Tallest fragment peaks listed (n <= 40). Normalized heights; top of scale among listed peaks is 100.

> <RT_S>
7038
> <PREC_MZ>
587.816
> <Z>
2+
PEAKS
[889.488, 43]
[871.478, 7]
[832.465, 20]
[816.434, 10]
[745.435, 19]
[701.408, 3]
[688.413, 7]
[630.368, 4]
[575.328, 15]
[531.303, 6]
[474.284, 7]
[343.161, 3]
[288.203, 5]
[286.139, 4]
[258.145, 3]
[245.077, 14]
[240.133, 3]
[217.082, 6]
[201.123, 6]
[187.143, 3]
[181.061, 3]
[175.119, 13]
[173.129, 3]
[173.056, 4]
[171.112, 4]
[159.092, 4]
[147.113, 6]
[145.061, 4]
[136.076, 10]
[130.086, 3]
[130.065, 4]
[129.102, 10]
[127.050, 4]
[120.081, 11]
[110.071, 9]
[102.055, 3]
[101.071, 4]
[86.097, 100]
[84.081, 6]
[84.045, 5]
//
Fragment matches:
- imm. L/I, 86.097
- a2, 145.061
- imm. W, 159.092
- internal LG, 171.112
- b2, 173.056
- y1, 175.119
- a3, 258.145
- b3, 286.139
- y2, 288.203
- b4, 343.161
- y3, 474.284
- y4, 575.328
- y5, 688.413
- y6, 745.435
- y7, 832.465
- y8-H2O, 871.478
- y8, 889.488
Match: GDLGSGLTWLR
Certainty: confident, 99%
Mods: none; Calculated mass: 1173.6142 Da; Bonds covered: 9 of 10; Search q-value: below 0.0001; Measured neutral mass: 1173.617 Da; Residues whose order the peaks leave open: G1-D2

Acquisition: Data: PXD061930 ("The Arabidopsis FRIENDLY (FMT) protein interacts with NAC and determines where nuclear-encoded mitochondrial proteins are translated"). Organism: Arabidopsis thaliana. Recorded for this sample: material: seedlings; time: 8 days growth, 6 h biotin labelling; medium: liquid medium; extract: streptavidin-purified biotinylated proteins, on-bead trypsin digest. For digestion, trypsin was used. The instrument was Q Exactive Plus.